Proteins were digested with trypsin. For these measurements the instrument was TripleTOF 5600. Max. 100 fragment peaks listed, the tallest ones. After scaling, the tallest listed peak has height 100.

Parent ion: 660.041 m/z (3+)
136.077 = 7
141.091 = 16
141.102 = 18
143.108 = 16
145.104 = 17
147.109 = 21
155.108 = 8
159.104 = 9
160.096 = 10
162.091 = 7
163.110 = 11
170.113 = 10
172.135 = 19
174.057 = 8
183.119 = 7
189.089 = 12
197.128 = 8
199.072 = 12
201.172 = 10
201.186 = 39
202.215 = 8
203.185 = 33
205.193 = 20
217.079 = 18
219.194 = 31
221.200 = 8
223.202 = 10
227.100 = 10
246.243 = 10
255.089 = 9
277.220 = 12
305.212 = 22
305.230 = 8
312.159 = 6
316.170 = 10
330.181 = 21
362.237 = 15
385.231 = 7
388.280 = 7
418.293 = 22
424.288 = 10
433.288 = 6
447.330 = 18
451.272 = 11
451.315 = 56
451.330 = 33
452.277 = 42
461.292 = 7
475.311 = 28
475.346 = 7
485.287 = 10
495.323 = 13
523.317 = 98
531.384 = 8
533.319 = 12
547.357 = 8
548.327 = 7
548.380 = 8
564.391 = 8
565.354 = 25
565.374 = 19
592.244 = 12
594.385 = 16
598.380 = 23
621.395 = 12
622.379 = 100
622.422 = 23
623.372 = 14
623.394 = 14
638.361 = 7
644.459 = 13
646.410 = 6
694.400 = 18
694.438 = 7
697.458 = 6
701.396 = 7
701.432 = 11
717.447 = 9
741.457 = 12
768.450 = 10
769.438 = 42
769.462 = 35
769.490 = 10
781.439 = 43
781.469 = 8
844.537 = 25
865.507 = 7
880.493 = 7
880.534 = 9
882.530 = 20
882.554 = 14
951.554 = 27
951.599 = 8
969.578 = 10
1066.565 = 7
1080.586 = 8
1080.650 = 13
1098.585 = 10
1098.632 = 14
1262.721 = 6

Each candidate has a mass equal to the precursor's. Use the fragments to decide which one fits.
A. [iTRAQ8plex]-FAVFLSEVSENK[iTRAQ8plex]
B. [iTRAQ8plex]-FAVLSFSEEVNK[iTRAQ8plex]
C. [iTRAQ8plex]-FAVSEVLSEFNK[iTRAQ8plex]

(A)

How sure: 0.99
Fragment matches:
* 622.38 = b3
* 523.32 = b2
* 451.32 = y1
* 781.44 = y4
* 452.28 = b1
* 769.46 = b4
* 951.55 = b6-H2O
* 565.35 = y2
* 305.21 = whole tag
* 882.53 = b5
* 694.40 = y3
* 594.39 = a3
* 1098.63 = b7
* 495.32 = a2
* 741.46 = a4
* 424.29 = a1
* 969.58 = b6
* 1080.59 = b7-H2O
* 880.49 = y5
* 548.33 = y2-NH3